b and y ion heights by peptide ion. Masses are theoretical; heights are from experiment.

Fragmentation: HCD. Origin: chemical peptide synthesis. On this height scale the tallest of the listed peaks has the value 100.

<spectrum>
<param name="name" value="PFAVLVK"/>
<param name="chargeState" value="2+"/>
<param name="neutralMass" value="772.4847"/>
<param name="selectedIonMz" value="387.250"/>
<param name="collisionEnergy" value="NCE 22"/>
<mz>147.1128 245.1284 246.1812 316.1656 359.2653 415.2340 458.3337 528.3181 529.3708 627.3865 676.4392</mz>
<intensity>33 33 12 22 7 19 10 34 85 9 100</intensity>
<assignment>"y1" "b2" "y2" "b3" "y3" "b4" "y4" "b5" "y5" "b6" "y6"</assignment>
</spectrum>

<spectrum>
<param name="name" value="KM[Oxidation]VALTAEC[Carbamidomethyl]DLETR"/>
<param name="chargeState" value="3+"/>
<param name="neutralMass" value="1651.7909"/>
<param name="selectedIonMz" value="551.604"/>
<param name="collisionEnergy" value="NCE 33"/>
<mz>175.1190 276.1376 276.1666 375.2061 397.1791 405.2092 446.2432 518.2933 559.3272 633.3203 660.3749 731.4120 793.3509 860.4546 922.3935 993.4306</mz>
<intensity>100 7 41 9 11 33 19 43 21 50 21 29 49 12 20 7</intensity>
<assignment>"y1" "b2" "y2" "b3" "y6++" "y3" "b4" "y4" "b5" "y5" "b6" "b7" "y6" "b8" "y7" "y8"</assignment>
</spectrum>

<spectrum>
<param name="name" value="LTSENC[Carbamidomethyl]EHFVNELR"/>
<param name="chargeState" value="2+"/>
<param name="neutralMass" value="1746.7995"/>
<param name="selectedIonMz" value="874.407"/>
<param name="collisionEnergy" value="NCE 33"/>
<mz>175.1190 215.1390 288.2030 417.2456 457.7458 531.2885 602.2824 630.3569 659.3038 723.8251 767.3412 777.4254 817.8650 914.4843 971.3887 1043.5269 1118.4572 1203.5575 1217.5255 1317.6005 1533.6750</mz>
<intensity>76 29 42 14 15 61 15 59 37 11 59 100 32 84 26 36 10 27 8 30 14</intensity>
<assignment>"y1" "b2" "y2" "y3" "y7++" "y4" "y9++" "y5" "y10++" "y11++" "y12++" "y6" "y13++" "y7" "b8" "y8" "b9" "y9" "b10" "y10" "y12"</assignment>
</spectrum>

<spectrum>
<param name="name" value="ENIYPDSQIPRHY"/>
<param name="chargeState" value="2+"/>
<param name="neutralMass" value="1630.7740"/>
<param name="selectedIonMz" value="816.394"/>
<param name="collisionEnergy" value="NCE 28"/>
<mz>182.0812 244.0928 319.1401 357.1768 407.2219 450.7379 475.2412 508.2514 520.2402 556.7778 572.2939 617.2930 638.3094 685.3780 694.8515 725.8573 732.3199 751.8730 813.4366 819.3519 900.4686 947.4105 1015.4955 1060.4945 1112.5483 1275.6117 1313.6484 1388.6957</mz>
<intensity>2 82 4 88 1 2 6 1 8 36 45 1 28 7 3 2 1 1 3 1 16 1 5 2 100 19 1 2</intensity>
<assignment>"y1" "b2" "y2" "b3" "y6++" "y7++" "y3" "y8++" "b4" "y9++" "y4" "b5" "y10++" "y5" "y11++" "b12++" "b6" "y12++" "y6" "b7" "y7" "b8" "y8" "b9" "y9" "y10" "b11" "y11"</assignment>
</spectrum>

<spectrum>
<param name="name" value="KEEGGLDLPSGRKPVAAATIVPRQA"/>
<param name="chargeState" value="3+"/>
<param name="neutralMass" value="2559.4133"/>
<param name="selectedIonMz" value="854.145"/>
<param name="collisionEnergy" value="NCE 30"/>
<mz>258.1448 387.1874 444.2089 471.2674 501.2303 570.3358 614.3144 620.3200 683.4199 684.3675 729.3414 732.8939 767.9625 782.4281 784.4676 817.9467 842.4254 853.4652 855.5047 860.0048 888.9838 916.5469 926.5418 939.5076 974.0604 996.0496 997.5789 1030.6024 1045.5839 1059.1132 1087.6239 1096.6473 1152.1451 1193.7001 1216.6664 1321.7950</mz>
<intensity>10 9 2 11 3 9 9 4 6 10 27 3 4 9 14 8 15 34 12 97 8 100 12 5 35 5 10 11 6 12 35 3 48 11 27 2</intensity>
<assignment>"b2" "b3" "b4" "y4" "b5" "y5" "b6" "b12++" "y6" "b13++" "b7" "b14++" "y15++" "b15++" "y7" "b16++" "b8" "b17++" "y8" "y17++" "b18++" "y18++" "y9" "b19++" "y19++" "b20++" "y10" "y20++" "b21++" "y21++" "y22++" "y11" "y23++" "y12" "y24++" "y13"</assignment>
</spectrum>

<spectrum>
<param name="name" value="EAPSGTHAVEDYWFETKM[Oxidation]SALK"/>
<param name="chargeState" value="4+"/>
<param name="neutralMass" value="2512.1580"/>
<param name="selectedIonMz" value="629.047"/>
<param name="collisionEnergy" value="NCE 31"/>
<mz>147.1128 201.0870 260.1969 397.7257 462.2469 535.7812 565.3014 657.6487 693.3964 710.3384 710.3525 739.3491 767.8660 771.7001 794.4440 832.3873 881.9214 917.4400 923.4866 1070.5551</mz>
<intensity>76 21 13 20 8 30 22 23 9 55 55 100 15 98 24 40 28 20 26 22</intensity>
<assignment>"y1" "b2" "y2" "y7++" "y8++" "y9++" "y5" "y16+++" "y6" "y18+++" "y11++" "y19+++" "y12++" "y20+++" "y7" "y13++" "y14++" "y15++" "y8" "y9"</assignment>
</spectrum>

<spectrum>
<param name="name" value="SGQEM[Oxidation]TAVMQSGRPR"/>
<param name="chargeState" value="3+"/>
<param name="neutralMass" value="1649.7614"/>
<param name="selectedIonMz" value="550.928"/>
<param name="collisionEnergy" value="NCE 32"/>
<mz>145.0608 175.1190 272.1717 273.1194 286.6668 350.6961 402.1619 416.2163 465.7505 501.2691 551.7929 625.3106 689.8319 700.3849 753.8612 782.3719</mz>
<intensity>23 8 7 15 2 5 10 28 43 61 100 65 90 3 16 3</intensity>
<assignment>"b2" "y1" "y2" "b3" "y5++" "y6++" "b4" "y7++" "y8++" "y9++" "y10++" "y11++" "y12++" "y6" "y13++" "y14++"</assignment>
</spectrum>

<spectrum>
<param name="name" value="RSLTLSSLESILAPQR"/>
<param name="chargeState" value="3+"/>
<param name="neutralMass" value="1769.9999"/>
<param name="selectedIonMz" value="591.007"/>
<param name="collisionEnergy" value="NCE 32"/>
<mz>175.1190 200.6188 400.2303 429.7558 458.2722 471.2674 494.2771 537.7931 571.3562 584.3515 658.3882 697.4355 745.4203 784.4676 858.5043 913.5101 987.5469 1074.5790 1187.6631</mz>
<intensity>19 5 45 4 4 70 11 8 14 100 18 14 31 29 26 17 13 19 8</intensity>
<assignment>"y1" "y3++" "y3" "b8++" "b4" "y4" "b9++" "b10++" "b5" "y5" "b6" "y6" "b7" "y7" "b8" "y8" "b9" "b10" "b11"</assignment>
</spectrum>